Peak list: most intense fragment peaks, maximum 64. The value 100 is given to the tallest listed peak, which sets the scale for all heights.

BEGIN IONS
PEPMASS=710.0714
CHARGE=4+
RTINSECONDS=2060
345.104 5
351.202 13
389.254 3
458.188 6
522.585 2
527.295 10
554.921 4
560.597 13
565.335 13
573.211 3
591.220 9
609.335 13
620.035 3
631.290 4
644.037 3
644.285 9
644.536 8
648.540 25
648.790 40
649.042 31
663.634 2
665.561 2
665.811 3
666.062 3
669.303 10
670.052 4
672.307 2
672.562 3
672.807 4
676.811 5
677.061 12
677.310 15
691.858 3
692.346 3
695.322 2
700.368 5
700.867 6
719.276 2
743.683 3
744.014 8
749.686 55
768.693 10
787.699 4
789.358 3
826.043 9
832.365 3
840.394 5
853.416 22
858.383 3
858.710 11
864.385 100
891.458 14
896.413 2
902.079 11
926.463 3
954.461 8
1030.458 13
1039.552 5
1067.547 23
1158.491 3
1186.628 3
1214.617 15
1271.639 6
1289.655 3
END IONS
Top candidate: HGGYKPSDEHKTDLNPDNLQGGDDLD
Certainty: fair
Measured neutral mass: 2836.256 Da
Peak annotations: internal GGDD = 345.104; b14 3+ = 522.585; b15 3+ = 560.597; y6-H2O = 573.211; y6 = 591.220; b17 3+ = 631.290; b20 3+ = 749.686; b21 3+ = 768.693; b22 3+ = 787.699; b23 3+ = 826.043; y8 = 832.365; b15 2+ = 840.394; b24 3+ = 864.385; b25 3+ = 902.079; y11 = 1158.491

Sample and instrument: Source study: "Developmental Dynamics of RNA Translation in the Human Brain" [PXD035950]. Sample from Homo sapiens. Digested with trypsin. Instrument used: LTQ Orbitrap Velos. Fragmentation used: CID.